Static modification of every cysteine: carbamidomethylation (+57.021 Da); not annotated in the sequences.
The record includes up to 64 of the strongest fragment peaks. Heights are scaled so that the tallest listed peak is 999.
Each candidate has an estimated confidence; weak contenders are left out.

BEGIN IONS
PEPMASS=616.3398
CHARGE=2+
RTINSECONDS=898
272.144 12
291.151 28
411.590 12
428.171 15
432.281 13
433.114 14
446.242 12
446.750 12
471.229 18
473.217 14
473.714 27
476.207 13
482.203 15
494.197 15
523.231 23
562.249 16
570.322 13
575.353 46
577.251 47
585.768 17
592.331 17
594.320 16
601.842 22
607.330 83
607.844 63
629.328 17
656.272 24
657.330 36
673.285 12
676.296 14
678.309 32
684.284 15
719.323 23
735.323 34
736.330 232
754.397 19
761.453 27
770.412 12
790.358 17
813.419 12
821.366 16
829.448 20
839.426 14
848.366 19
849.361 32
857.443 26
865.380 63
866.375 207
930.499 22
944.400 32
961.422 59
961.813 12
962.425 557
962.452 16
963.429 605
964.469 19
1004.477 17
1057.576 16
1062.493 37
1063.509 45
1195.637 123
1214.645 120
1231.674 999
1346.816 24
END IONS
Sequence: QRGESVISTVR (prob. 90%)
Elemental formula: C50H90N18O18
Theoretical neutral mass: 1230.6680 Da
Residues the ladder does not order: Q1-E4, S5-V6, T9-V10
Assignments: b4+ at 471.23; y5+ at 575.35; precursor-H2O++ at 607.33; b6+ at 657.33; y7+ at 761.45; b7+ at 770.41; a8+ at 829.45; b8-H2O+ at 839.43; b8+ at 857.44; y9-NH3+ at 930.50; b10+ at 1057.58; precursor+ at 1231.67

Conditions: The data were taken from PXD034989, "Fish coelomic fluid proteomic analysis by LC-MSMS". The protease used was trypsin. The instrument in this experiment was timsTOF Pro.